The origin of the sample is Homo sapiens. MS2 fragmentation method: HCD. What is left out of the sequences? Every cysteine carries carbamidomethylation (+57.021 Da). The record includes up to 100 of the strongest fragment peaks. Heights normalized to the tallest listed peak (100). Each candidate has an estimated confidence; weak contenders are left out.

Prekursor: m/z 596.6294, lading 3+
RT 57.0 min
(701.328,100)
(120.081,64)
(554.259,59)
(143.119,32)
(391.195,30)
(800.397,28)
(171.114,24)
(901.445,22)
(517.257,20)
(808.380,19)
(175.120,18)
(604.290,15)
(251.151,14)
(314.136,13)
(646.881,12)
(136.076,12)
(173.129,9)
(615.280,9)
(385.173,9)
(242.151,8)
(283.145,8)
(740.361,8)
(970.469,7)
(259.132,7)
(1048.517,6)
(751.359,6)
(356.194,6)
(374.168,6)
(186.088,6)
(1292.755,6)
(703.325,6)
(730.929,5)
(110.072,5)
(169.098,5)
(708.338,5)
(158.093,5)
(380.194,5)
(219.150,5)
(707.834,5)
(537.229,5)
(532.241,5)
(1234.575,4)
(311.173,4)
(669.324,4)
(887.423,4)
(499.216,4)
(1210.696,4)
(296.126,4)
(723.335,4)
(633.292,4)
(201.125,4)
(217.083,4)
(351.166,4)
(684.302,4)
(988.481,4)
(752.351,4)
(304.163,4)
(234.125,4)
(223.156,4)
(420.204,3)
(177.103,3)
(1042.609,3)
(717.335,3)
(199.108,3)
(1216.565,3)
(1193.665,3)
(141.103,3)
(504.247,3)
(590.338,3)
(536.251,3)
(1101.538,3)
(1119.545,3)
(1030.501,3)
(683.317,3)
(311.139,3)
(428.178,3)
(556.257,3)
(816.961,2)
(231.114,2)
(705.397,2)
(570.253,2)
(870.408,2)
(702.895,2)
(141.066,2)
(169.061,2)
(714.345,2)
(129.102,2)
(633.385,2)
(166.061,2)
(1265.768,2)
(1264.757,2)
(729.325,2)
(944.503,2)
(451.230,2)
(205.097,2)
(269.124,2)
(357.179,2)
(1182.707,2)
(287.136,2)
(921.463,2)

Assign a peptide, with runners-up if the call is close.
1) GIANPTDAFTVFYSER (prob. 0.99)

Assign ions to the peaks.
y1 175.12
y2 304.16
y3 391.20
y4 554.26
y5 701.33
y5^2 351.17
y6 800.40
y7 901.45
y7^2 451.23
y8 1048.52
y9 1119.55
y10 1234.58
b2 171.11
b3 242.15
b4 356.19
b7 669.32
b8 740.36
b9 887.42
b10 988.48
y1-NH3 158.09
y2-NH3 287.14
y3-NH3 374.17
y4-H2O 536.25
y4-NH3 537.23
y5-H2O 683.32
y5-NH3 684.30
y8-H2O 1030.50
y9-H2O 1101.54
y10-H2O 1216.57
y12-H2O^2 707.83
b8-NH3 723.34
b9-NH3 870.41
b10-H2O 970.47
a2 143.12
internal TV-CO 173.13
internal AN 186.09
internal PT 199.11
internal TV 201.13
internal TD 217.08
internal FY-CO 283.15
internal PTD-H2O 296.13
internal FY 311.14
internal PTD 314.14
internal PTDA 385.17
internal NPTD 428.18
internal PTDAF 532.24
internal PTDAFT 633.29
Imm-F 120.08
Imm-Y 136.08
y12-H2O^2+i 708.34

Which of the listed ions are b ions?
b2, b3, b4, b7, b8, b9 and b10.

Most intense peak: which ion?
Ion: y5. m/z: 701.328. Corresponds to the last 5 residues (FYSER), charge 1+.

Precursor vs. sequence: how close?
The mass error is +7.7 ppm, as the calculated m/z is 596.6248.

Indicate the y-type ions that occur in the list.
y1, y2, y3, y4, y5, y6, y7, y8, y9 and y10.